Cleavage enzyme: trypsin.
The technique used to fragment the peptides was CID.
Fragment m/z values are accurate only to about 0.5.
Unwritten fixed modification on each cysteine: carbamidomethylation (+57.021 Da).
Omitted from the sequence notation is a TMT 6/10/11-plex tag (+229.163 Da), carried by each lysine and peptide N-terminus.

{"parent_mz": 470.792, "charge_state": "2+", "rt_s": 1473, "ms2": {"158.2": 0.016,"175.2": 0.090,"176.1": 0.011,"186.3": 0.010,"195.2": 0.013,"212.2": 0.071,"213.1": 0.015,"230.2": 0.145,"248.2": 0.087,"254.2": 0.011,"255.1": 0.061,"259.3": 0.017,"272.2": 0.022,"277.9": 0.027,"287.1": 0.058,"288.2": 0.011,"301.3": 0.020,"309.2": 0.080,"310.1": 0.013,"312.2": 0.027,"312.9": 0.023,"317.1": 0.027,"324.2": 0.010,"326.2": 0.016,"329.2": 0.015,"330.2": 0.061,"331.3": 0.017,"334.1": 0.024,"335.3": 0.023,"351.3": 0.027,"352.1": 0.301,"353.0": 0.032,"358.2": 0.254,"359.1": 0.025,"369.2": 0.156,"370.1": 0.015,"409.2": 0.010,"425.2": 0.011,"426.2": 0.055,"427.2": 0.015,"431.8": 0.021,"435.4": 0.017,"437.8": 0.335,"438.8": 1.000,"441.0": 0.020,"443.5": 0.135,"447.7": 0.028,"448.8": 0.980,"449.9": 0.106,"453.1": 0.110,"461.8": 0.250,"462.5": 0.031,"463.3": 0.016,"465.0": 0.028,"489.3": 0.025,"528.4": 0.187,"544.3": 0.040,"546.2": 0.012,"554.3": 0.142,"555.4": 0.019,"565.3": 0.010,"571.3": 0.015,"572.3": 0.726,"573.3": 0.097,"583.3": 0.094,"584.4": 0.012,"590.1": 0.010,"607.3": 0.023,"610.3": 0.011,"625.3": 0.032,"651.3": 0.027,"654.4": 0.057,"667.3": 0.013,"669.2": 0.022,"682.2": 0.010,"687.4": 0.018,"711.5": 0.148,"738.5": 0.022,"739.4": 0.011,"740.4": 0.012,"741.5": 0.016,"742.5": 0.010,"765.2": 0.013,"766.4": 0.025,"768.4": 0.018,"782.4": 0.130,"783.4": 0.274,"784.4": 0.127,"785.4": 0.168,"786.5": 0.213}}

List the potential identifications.
GAITPPR
Probability correct: 90%
Lower-ranked matches: n/a

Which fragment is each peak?
y1	175.2
y2	272.2
y3	369.2
y5	583.3
y6	654.4
b1	287.1
b2	358.2
b4	572.3
b5	669.2
b6	766.4
y2-NH3	255.1
y3-H2O	351.3
y3-NH3	352.1
b4-H2O	554.3
b5-H2O	651.3
a2	330.2
a4	544.3
parent-H2O++	461.8
y3-NH3 M+1	353.0
b2 M+1	359.1
y3 M+1	370.1
b4-H2O M+1	555.4
b4 M+1	573.3
y5 M+1	584.4

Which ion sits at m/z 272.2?
The identity of the m/z 272.2 peak is y2: the last 2 residues (PR), charge 1+.